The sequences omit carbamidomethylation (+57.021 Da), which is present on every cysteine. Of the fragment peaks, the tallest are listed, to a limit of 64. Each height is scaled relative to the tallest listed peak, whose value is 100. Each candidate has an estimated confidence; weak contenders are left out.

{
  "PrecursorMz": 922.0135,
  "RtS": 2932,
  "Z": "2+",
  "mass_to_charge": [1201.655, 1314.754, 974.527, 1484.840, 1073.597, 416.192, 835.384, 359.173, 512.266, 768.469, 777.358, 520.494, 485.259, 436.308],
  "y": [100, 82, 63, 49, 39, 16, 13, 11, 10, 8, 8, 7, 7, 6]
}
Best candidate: NLMGILQVGVNSIISER
Reliability: 0.90
Precursor error: +5.0 ppm
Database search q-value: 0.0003
Order not fixed by the main ion series: N1-M3, G9-R17
Fragment ions:
* 359.17 = b3
* 416.19 = b4
* 974.53 = y9
* 1073.60 = y10
* 1201.66 = y11
* 1314.75 = y12
* 1484.84 = y14

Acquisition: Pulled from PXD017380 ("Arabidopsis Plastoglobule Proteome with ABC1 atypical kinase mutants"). Origin (species): Arabidopsis thaliana. Conditions of this sample: strain: Col-0; time: 2.5 weeks growth; medium: soil, 16 hour photoperiod. The protein sample was treated with trypsin for digestion. Instrument for these spectra: Q Exactive.